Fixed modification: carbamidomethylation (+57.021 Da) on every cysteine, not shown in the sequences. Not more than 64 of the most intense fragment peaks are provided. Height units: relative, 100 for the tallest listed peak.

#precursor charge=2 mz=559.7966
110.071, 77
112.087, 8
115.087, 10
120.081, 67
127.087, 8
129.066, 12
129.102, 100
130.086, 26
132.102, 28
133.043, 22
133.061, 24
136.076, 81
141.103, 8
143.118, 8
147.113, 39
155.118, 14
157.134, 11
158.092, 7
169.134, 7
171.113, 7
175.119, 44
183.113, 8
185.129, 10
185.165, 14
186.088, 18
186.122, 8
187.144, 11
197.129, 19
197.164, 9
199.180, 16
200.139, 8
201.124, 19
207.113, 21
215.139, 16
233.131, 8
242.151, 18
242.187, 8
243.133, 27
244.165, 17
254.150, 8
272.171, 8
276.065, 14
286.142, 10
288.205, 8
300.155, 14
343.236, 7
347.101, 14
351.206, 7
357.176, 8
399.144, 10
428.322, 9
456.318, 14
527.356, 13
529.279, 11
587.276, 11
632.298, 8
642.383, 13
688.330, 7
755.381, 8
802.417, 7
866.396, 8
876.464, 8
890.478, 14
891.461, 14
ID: KITIAN[Deamidated]CGQL (confidence 90%)
PTMs: deamidation on N6 | Calculated mass: 1117.5801 Da | Mass error: -1.3 ppm | Explained intensity: 16% | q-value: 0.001
Fragment matches:
| m/z | ion |
|---|---|
| 132.102 | y1 |
| 133.043 | immonium C(cam) |
| 242.151 | y2-18 |
| 242.187 | b2 |
| 243.133 | y2-17 |
| 300.155 | y3-17 |
| 343.236 | b3 |
| 428.322 | a4 |
| 456.318 | b4 |
| 527.356 | b5 |
| 642.383 | b6 |
| 802.417 | b7 |

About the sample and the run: The specimen is from Oryctolagus cuniculus. Experimental condition: material: brain-derived extracellular vesicles. The digesting enzyme was trypsin. Which instrument? Orbitrap Exploris 240.